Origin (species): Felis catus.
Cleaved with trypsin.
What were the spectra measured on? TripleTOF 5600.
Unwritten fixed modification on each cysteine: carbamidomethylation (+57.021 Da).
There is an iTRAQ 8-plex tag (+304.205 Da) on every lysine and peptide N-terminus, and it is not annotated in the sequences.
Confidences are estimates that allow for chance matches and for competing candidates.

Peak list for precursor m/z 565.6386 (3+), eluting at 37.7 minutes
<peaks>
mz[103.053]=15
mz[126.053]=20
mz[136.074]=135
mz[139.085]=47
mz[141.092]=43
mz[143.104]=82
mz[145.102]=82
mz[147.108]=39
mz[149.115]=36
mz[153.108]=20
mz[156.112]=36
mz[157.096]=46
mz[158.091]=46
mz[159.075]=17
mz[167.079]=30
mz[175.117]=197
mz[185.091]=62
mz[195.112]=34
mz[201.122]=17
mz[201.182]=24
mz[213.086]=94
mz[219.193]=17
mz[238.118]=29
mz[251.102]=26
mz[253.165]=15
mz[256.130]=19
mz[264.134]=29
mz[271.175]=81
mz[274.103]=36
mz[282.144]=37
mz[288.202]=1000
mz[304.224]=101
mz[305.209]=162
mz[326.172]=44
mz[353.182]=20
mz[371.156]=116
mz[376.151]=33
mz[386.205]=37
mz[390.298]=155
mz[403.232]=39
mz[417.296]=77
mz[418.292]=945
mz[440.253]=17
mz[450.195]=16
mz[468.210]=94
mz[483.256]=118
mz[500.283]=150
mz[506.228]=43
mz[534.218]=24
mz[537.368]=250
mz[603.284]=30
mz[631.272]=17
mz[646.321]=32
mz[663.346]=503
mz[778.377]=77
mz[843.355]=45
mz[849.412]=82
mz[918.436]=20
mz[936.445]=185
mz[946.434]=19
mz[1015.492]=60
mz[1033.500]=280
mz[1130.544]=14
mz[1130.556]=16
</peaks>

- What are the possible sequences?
  LFPPSADYPDLR
Estimated confidence: 0.99

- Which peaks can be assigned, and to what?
  175.117	y1
288.202	y2
403.232	y3
500.283	y4
663.346	y5
778.377	y6
849.412	y7
936.445	y8
1033.500	y9
1130.544	y10
418.292	b1
158.091	y1-NH3
271.175	y2-NH3
386.205	y3-NH3
483.256	y4-NH3
646.321	y5-NH3
918.436	y8-H2O
1015.492	y9-H2O
390.298	a1
537.368	a2
157.096	int. PS-CO
159.075	int. SA
185.091	int. PS
195.112	int. PP
213.086	int. PD
238.118	int. PSA-H2O
256.130	int. PSA
264.134	int. PPS-H2O
274.103	int. SAD
282.144	int. PPS
326.172	int. PDL
353.182	int. PPSA
371.156	int. PSAD
376.151	int. DYP
468.210	int. PPSAD
534.218	int. PSADY
631.272	int. PPSADY
136.074	Y immonium

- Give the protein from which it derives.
  Creatine kinase S-type, mitochondrial (CKMT2, A0ABI7Z3B1), residues 47 to 58.

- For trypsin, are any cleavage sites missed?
  No site was missed.